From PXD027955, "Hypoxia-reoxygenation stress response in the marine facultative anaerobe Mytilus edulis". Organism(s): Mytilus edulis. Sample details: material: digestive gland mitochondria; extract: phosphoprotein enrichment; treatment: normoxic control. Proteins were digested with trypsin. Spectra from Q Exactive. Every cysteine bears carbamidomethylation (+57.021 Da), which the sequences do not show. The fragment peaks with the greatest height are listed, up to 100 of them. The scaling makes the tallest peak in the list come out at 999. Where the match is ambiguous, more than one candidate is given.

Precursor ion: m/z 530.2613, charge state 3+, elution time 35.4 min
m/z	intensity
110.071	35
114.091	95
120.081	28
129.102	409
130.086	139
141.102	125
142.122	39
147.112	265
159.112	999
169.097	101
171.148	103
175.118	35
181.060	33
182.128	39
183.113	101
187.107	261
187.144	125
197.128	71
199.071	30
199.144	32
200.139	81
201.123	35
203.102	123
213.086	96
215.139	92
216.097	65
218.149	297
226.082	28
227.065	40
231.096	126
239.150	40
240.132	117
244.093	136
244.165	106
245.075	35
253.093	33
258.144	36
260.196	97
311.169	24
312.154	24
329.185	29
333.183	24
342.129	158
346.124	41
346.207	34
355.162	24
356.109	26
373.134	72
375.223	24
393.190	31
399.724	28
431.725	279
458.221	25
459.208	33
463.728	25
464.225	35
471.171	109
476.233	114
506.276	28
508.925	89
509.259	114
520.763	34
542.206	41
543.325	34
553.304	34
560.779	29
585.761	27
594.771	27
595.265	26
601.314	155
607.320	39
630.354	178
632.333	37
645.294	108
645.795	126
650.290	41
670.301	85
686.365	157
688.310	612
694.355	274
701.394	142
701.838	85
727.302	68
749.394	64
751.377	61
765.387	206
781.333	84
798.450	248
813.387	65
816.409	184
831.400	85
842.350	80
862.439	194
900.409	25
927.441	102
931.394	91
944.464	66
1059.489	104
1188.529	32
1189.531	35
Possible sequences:
1. SVLTEDQKPDEEAK (99%)
Modifications: none; Elemental formula: C66H109N17O28; Calculated monoisotopic mass: 1587.7628 Da; Share of listed intensity explained: 48%; Bond coverage: 11 of 13; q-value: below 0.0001; Measured neutral mass: 1587.762 Da; Residues the ladder does not order: P9-D10
Fragment assignments: [(159.112, "a(2)"), (688.310, "y(6)"), (129.102, "y(1)-H2O"), (218.149, "y(2)"), (147.112, "y(1)"), (187.107, "b(2)"), (816.409, "y(7)"), (342.129, "internal-PDE"), (130.086, "y(1)-NH3"), (645.795, "y(11) 2+ M+1"), (476.233, "y(4)"), (471.171, "internal-PDEE"), (645.294, "y(11) 2+"), (1059.489, "y(9)"), (927.441, "y(8)-NH3"), (169.097, "b(2)-H2O"), (670.301, "y(6)-H2O"), (701.838, "y(12) 2+"), (200.139, "y(2)-H2O"), (373.134, "internal-EDQ"), (944.464, "y(8)"), (751.377, "y(13) 2+"), (542.206, "internal-PDEEA"), (346.124, "internal-TED"), (1189.531, "y(10) M+1"), (464.225, "y(8)-NH3 2+"), (201.123, "y(2)-NH3"), (459.208, "y(4)-NH3"), (1188.529, "y(10)"), (585.761, "y(10)-H2O 2+"), (594.771, "y(10) 2+"), (458.221, "y(4)-H2O"), (463.728, "y(8)-H2O 2+")]